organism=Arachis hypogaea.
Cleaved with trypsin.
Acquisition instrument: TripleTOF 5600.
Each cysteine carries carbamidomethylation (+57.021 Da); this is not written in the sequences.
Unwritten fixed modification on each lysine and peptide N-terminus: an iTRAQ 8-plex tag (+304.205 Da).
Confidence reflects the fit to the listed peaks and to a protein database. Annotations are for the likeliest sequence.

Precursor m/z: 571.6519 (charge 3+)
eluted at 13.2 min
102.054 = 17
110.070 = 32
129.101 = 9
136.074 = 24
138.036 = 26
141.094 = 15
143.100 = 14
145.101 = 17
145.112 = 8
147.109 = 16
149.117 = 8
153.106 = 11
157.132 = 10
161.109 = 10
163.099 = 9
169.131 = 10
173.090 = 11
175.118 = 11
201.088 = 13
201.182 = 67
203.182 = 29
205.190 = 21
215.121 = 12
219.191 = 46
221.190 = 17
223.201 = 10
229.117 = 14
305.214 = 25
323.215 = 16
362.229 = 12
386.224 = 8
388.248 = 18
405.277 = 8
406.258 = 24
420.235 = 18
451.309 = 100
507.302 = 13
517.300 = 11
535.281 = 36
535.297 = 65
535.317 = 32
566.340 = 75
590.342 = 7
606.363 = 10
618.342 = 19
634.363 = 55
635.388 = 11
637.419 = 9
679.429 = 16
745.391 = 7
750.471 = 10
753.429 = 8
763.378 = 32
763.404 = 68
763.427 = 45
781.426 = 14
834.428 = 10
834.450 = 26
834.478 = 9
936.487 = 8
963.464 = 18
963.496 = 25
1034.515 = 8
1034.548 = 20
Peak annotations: y1 451.31, y2 566.34, y3 679.43, y4 750.47, b1 406.26, b2 535.30, b3 634.36, b4 763.40, b5 834.45, b6 963.50, b7 1034.52, b2-H2O 517.30, b4-H2O 745.39, a2 507.30, a3 606.36, imm E 102.05
Candidate: TEVEAEAIDK
ID confidence: 99%
Mods: only the fixed ones
Precursor error: -6.7 ppm
Share of listed intensity explained: 38%
Cleavages seen: 9 of 9
Precursor neutral mass: 1711.934 Da